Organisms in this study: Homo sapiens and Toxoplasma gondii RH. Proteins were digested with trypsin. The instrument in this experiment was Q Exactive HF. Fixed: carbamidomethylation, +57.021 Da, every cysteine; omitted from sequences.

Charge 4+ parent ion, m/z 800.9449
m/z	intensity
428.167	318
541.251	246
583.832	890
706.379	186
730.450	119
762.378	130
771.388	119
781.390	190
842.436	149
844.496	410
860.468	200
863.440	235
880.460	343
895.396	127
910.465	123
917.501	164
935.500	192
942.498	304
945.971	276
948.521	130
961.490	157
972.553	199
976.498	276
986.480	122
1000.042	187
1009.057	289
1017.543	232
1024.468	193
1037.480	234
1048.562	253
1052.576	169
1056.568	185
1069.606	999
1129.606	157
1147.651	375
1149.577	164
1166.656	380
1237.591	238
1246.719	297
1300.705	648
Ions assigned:
583.832,y10^2+
730.450,y6
844.496,y7
860.468,b15^2+
935.500,b8
972.553,y8
1009.057,b18-H2O^2+
1052.576,y9-NH3
1069.606,y9
1147.651,b10
1166.656,y10
1246.719,b11
Peptide: IAQEHKVELVVSKEELTTPPQNSILELR
Conf.: fairly confident
Competing matches: -
Modified residues: none
Molecular formula: C141H238N38O46
Theoretical neutral mass: 3199.7452 Da
Cleavages seen: 9 of 27
Protein: D-3-phosphoglycerate dehydrogenase (BN1205_091750, B9PNE7)
Observed mass: 3199.750 Da
Stretches of unproven order: I1-E8, L9-V10, S12-E15, L16-T18, S23-R28